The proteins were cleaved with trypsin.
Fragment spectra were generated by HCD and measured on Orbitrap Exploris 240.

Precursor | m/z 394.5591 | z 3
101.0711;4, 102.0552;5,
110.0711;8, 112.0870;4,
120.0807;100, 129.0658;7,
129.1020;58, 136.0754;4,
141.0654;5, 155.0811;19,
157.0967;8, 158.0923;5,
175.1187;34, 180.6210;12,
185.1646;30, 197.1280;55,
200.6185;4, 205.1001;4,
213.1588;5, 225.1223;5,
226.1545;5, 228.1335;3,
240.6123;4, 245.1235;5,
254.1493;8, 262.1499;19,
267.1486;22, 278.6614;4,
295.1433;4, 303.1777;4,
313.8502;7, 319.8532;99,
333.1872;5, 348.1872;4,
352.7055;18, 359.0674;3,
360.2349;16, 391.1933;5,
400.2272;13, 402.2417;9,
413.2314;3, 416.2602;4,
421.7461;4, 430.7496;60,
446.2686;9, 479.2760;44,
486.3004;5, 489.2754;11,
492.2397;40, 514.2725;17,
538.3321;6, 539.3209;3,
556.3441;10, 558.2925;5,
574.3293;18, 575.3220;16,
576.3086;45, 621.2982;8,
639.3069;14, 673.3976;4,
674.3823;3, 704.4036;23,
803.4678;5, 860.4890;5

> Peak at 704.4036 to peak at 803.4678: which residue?
The match is valine (V): gap 99.0642, residue mass 99.0684.

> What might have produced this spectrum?
(-17.03)-QLPGVKSEGKR
Confidence: 0.99

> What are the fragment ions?
101.0711 imm. Q, 102.0552 imm. E, 112.0870 imm. R-NH3, 158.0923 y1-NH3, 175.1187 y1, 180.6210 y3^2, 197.1280 a2, 225.1223 b2, 254.1493 PGV internal, 319.8532 y9^3, 352.7055 y6^2, 360.2349 y3, 402.2417 y7^2, 421.7461 y8-H2O^2, 430.7496 y8^2, 479.2760 y9^2, 489.2754 y4, 558.2925 y5-H2O, 576.3086 y5, 704.4036 y6, 803.4678 y7, 860.4890 y8